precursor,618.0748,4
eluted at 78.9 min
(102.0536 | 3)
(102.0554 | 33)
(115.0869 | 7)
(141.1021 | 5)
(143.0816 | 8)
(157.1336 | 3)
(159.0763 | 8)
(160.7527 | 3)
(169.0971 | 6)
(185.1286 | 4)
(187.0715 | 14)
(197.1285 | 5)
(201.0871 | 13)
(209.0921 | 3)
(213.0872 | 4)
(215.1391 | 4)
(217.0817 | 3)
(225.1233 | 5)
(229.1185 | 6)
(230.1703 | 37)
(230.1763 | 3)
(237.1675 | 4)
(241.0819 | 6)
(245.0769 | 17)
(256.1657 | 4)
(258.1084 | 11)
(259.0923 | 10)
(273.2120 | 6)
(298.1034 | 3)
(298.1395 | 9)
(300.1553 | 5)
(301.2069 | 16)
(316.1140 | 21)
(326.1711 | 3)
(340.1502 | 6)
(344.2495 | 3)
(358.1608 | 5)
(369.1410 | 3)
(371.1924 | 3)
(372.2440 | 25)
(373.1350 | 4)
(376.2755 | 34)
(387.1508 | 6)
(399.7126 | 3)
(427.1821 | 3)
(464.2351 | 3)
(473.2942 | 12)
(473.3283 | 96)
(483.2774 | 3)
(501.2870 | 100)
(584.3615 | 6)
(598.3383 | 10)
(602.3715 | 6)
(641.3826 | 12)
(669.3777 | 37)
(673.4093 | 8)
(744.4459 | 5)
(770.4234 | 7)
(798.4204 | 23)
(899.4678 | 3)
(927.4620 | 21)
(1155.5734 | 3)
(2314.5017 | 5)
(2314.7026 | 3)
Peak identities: y_1 376.2755 | y_2 473.3283 | y_2++ 237.1675 | y_3 602.3715 | y_4 673.4093 | y_5 744.4459 | b_1 301.2069 | b_2 372.2440 | b_3 501.2870 | b_4 598.3383 | b_5 669.3777 | b_6 798.4204 | b_7 927.4620 | b_9 1155.5734 | y_3-H2O 584.3615 | b_3-H2O 483.2774 | a_1 273.2120 | a_2 344.2495 | a_3 473.2942 | a_5 641.3826 | a_6 770.4234 | a_7 899.4678 | internal-AA-CO 115.0869 | internal-PA-CO 141.1021 | internal-AA 143.0816 | internal-AL-CO 157.1336 | internal-DA-CO 159.0763 | internal-PA 169.0971 | internal-AL 185.1286 | internal-DA 187.0715 | internal-AE 201.0871 | internal-DE-CO 217.0817 | internal-LD 229.1185 | internal-EE-H2O 241.0819 | internal-DE 245.0769 | internal-ALA 256.1657 | internal-DAA 258.1084 | internal-EE 259.0923 | internal-ADE-H2O 298.1034 | internal-AEP 298.1395 | internal-LDA 300.1553 | internal-ADE 316.1140 | internal-ELD-H2O 340.1502 | internal-ELD 358.1608 | internal-LDAA 371.1924 | internal-DAAD 373.1350 | internal-AADE 387.1508 | internal-EPAE 427.1821 | immonium E 102.0554 | cleaved tag 230.1703
Suggested sequence: [+229.1629]-AAEPAEELDAADEALAAEPK[+229.1629] (prob. 0.99)
Calculated mass: 2468.2688 Da
Error: +0.5 ppm
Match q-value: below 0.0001
From protein: Elongation factor 1-gamma (eEF1gamma, Q9NJH0)
Taxon: Drosophila melanogaster
Neutral mass: 2468.270 Da
Order taken from the database: L8-D9, A10-L15

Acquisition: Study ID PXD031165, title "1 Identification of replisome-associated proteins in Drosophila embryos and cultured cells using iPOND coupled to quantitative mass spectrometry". Sample origin: Drosophila melanogaster. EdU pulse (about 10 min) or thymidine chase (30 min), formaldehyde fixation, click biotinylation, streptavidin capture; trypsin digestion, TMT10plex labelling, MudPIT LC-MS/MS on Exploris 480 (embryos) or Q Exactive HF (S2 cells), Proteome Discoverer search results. The sample: material: whole embryos; time: 3-5 h after egg laying (post-MZT); extract: iPOND streptavidin pull-down of EdU-labelled nascent chromatin; multiplexed conditions: EdU pulse and thymidine chase replicates. The digestion used trypsin. Fragmentation method: HCD.